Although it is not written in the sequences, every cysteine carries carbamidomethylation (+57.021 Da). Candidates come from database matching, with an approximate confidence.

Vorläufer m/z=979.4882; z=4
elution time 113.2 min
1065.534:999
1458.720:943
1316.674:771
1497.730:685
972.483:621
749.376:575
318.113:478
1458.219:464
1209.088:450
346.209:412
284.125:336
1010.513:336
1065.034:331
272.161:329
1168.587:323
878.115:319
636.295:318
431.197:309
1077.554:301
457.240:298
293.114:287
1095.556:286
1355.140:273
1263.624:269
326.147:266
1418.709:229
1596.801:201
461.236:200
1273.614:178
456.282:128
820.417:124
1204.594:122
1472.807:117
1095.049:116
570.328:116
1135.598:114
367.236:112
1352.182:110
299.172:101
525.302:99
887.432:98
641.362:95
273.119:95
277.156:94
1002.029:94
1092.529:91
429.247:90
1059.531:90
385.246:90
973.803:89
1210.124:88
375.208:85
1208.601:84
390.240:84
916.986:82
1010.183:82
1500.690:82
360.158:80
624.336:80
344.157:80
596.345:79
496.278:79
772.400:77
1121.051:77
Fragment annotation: 636.30 y6, 749.38 y7 +I, 820.42 y8 +A, 1077.55 y11 +GTV, 1263.62 y13 +AD, 1497.73 y15 +PH, 1596.80 y16 +V, 1002.03 y20^2, 1059.53 y21^2 +D, 1095.05 y22^2 +A, 1168.59 y23^2 +F, 1316.67 y26^2 +PQA, 878.12 y26^3, 1352.18 y27^2 +A, 1458.22 y29^2 +PD, 972.48 y29^3, 1010.18 y30^3 +L, 273.12 b3 +GQS, 344.16 b4 +A, 457.24 b5 +L, 570.33 b6 +L, 641.36 b7 +A, 772.40 b8 +M, 887.43 b9 +D, 1204.59 b37^3, 326.15 b4-H2O, 624.34 b7-NH3, 429.25 a5, 272.16 SAL internal, 284.13 PDA internal, 318.11 AMD internal, 360.16 MDL internal, 385.25 SALL internal, 431.20 LAMD internal, 1095.56 y22^2 isotope, 1458.72 y29^2 isotope
Possible identities: {"GQSALLAMDLPDAPQAFADGLHVVPHADGTVAIGSTSER": "secure, 99%"}
Chemical formula: C169H268N48O57S
Matched intensity: 64%
Backbone bonds with an ion: 22 of 38
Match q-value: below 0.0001
From protein: FAD dependent oxidoreductase (Pden_2335, A1B4I2)
Residues: 199-237
Taxon: Paracoccus denitrificans
Neutral mass: 3913.924 Da

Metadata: Species sampled: Paracoccus denitrificans PD1222. Conditions of this sample: strain: PD1222; material: cells; time: mid-exponential phase; extract: SDS lysate, tryptic peptides (SP3). enzyme=trypsin. Tandem mass spectra were obtained on Q Exactive.